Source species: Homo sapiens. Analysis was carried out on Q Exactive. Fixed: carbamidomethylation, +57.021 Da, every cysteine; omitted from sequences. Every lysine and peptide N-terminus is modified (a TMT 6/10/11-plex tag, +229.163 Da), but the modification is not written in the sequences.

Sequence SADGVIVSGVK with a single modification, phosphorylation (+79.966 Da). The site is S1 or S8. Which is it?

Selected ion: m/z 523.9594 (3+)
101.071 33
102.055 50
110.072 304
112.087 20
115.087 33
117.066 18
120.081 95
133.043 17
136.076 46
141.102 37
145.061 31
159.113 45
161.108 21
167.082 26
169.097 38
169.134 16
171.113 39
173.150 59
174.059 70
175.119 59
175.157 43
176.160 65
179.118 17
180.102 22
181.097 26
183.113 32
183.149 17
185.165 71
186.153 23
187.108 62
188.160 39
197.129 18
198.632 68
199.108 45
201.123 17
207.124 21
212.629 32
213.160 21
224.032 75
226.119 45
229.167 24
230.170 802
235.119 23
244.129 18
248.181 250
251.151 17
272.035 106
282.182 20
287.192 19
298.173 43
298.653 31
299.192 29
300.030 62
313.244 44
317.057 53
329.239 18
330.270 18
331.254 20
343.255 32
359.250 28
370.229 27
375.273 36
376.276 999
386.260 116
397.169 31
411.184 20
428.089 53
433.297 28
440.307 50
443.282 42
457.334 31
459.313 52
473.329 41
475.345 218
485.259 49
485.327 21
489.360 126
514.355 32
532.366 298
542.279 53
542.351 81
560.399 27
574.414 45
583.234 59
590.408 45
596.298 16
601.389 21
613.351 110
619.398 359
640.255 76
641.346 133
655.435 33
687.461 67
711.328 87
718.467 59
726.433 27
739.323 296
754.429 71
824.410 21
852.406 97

The location is S1: S[Phospho]ADGVIVSGVK. The assignment to S1 agrees with y4 at 619.398, b5 at 739.323 and b6 at 852.406, while the assignment to S8 does not.

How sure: 99%
Annotated peaks:
376.276 → y1
475.345 → y2
532.366 → y3
619.398 → y4
718.467 → y5
397.169 → b1
583.234 → b3
640.255 → b4
739.323 → b5
852.406 → b6
359.250 → y1-NH3
457.334 → y2-H2O
514.355 → y3-H2O
601.389 → y4-H2O
370.229 → b2-H3PO4
485.259 → b3-H3PO4
542.279 → b4-H3PO4
641.346 → b5-H3PO4
754.429 → b6-H3PO4
711.328 → a5
824.410 → a6
226.119 → int. VSG-H2O
244.129 → int. VSG
230.170 → intact tag